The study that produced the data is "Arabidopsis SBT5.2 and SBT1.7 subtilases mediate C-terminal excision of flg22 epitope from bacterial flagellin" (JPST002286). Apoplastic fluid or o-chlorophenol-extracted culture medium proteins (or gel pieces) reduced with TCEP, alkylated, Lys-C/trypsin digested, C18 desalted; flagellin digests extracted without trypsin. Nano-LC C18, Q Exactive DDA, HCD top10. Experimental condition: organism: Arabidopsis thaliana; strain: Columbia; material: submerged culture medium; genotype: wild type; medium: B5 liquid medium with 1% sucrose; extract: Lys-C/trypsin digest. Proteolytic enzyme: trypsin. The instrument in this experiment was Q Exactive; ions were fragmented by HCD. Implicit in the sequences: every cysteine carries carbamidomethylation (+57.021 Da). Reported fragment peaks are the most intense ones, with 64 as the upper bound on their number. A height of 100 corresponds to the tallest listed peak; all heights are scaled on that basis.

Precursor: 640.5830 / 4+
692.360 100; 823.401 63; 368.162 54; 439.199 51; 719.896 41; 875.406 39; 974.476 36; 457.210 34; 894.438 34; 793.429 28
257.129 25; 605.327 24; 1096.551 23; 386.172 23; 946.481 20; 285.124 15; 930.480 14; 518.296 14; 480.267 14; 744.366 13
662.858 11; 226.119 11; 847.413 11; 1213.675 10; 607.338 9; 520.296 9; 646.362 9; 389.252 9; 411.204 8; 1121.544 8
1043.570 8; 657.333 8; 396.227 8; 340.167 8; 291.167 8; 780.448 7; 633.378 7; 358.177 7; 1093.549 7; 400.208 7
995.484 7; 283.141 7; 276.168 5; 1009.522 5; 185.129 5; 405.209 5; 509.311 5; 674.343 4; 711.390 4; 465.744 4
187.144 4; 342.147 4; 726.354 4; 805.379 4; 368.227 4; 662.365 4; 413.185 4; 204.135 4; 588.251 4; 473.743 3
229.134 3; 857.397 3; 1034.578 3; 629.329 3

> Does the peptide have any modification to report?
The answer is no.

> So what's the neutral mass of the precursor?
Take the m/z, subtract 1.00728, multiply what remains by 4, and you get 2558.303 Da.

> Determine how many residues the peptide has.
23 amino acid residues.

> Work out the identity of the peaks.
y2 = 204.135, y3 = 291.167, y4 = 405.209, y5 = 518.296, y6 = 646.362, y7 = 793.429, y8 = 930.480, y8++ = 465.744, y9 = 1043.570, y11 = 1213.675, y11++ = 607.338, y13++ = 719.896, y13+++ = 480.267, y18++ = 1009.522, y19+++ = 692.360, b6 = 657.333, b7 = 744.366, b8 = 875.406, b9 = 974.476, b10 = 1121.544, y6-NH3 = 629.329, y12-H2O++ = 662.365, y12-NH3++ = 662.858, y13-NH3++ = 711.390, b7-H2O = 726.354, b8-H2O = 857.397, a2 = 187.144, a8 = 847.413, a9 = 946.481, a10 = 1093.549, int. PQ = 226.119, int. PQG = 283.141, int. PQGL = 396.227, int. PQGLL = 509.311

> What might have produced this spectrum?
TLNRGDSMVFPQGLLHFQLNSGK (0.99)

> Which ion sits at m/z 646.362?
m/z 646.362 is assigned as y6, that is, the last 6 residues (QLNSGK), charge 1+.